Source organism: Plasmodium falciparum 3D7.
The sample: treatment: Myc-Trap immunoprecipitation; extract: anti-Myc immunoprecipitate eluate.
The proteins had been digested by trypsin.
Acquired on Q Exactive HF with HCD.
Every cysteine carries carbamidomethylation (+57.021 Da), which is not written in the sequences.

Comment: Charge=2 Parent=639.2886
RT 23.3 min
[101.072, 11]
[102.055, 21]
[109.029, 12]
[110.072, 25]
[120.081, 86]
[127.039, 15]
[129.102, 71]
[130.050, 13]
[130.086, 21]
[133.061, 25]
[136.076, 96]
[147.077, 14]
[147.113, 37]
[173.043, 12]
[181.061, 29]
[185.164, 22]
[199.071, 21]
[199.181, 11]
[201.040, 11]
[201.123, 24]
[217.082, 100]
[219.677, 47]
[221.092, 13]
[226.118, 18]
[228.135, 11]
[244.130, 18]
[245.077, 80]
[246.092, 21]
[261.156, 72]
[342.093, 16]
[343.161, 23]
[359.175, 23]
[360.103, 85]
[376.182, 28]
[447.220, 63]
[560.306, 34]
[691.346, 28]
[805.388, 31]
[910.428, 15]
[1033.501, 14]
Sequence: DEDLNMIADNK
How sure: confident
Modifications: none; Elemental formula: C51H84N14O22S; Calculated monoisotopic mass: 1276.5605 Da; Precursor mass error: +1.7 ppm; Cleavages seen: 9 of 10; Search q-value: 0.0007; Species: Plasmodium falciparum
Peak identities:
[101.072, 11] = none
[102.055, 21] = imm(E)
[109.029, 12] = none
[110.072, 25] = none
[120.081, 86] = none
[127.039, 15] = none
[129.102, 71] = y1-H2O
[130.050, 13] = none
[130.086, 21] = y1-NH3
[133.061, 25] = none
[136.076, 96] = none
[147.077, 14] = none
[147.113, 37] = y1
[173.043, 12] = none
[181.061, 29] = none
[185.164, 22] = none
[199.071, 21] = none
[199.181, 11] = none
[201.040, 11] = none
[201.123, 24] = none
[217.082, 100] = a2
[219.677, 47] = none
[221.092, 13] = none
[226.118, 18] = none
[228.135, 11] = LN internal
[244.130, 18] = y2-NH3
[245.077, 80] = b2
[246.092, 21] = NM internal
[261.156, 72] = y2
[342.093, 16] = b3-H2O
[343.161, 23] = DLN internal
[359.175, 23] = LNM internal
[360.103, 85] = b3
[376.182, 28] = y3
[447.220, 63] = y4
[560.306, 34] = y5
[691.346, 28] = y6
[805.388, 31] = y7
[910.428, 15] = none
[1033.501, 14] = y9